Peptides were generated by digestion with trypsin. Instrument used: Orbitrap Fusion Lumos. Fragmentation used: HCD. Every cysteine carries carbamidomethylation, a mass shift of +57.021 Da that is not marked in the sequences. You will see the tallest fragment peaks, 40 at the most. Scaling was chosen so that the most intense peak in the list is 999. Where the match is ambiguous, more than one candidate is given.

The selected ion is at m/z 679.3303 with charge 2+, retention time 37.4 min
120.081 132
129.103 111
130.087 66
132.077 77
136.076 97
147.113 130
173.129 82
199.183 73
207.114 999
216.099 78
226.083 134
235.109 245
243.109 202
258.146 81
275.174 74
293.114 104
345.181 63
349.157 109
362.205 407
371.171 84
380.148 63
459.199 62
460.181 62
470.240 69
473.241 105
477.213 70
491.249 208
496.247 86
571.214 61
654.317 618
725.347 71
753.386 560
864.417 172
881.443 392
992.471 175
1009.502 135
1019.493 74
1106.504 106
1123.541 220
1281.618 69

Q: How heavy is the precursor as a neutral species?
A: By the relation M = (m/z − 1.00728) × 2, M is 1356.646 Da.

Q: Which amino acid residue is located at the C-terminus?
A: Lysine, i.e. K.

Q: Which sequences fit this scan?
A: SFNQQVYESQK
ID confidence: confident

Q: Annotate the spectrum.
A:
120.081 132 imm F
129.103 111 y1-H2O
130.087 66 y1-NH3
132.077 77 ?
136.076 97 imm Y
147.113 130 y1
173.129 82 ?
199.183 73 ?
207.114 999 a2
216.099 78 internal-SQ
226.083 134 ?
235.109 245 b2
243.109 202 internal-NQ
258.146 81 y2-NH3
275.174 74 y2
293.114 104 internal-YE
345.181 63 y3-NH3
349.157 109 b3
362.205 407 y3
371.171 84 internal-NQQ
380.148 63 internal-YES
459.199 62 b4-H2O
460.181 62 b4-NH3
470.240 69 internal-NQQV
473.241 105 y4-H2O
477.213 70 b4
491.249 208 y4
496.247 86 y8-H2O^2
571.214 61 ?
654.317 618 y5
725.347 71 ?
753.386 560 y6
864.417 172 y7-NH3
881.443 392 y7
992.471 175 y8-NH3
1009.502 135 y8
1019.493 74 ?
1106.504 106 y9-NH3
1123.541 220 y9
1281.618 69 ?

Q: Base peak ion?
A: What appears at m/z 207.114 is a2, namely the first 2 residues (SF), charge 1+, minus CO.

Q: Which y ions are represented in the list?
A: y1, y2, y3, y4, y5, y6, y7, y8 and y9.

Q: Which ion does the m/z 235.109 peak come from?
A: At m/z 235.109: b2, corresponding to the first 2 residues (SF), charge 1+.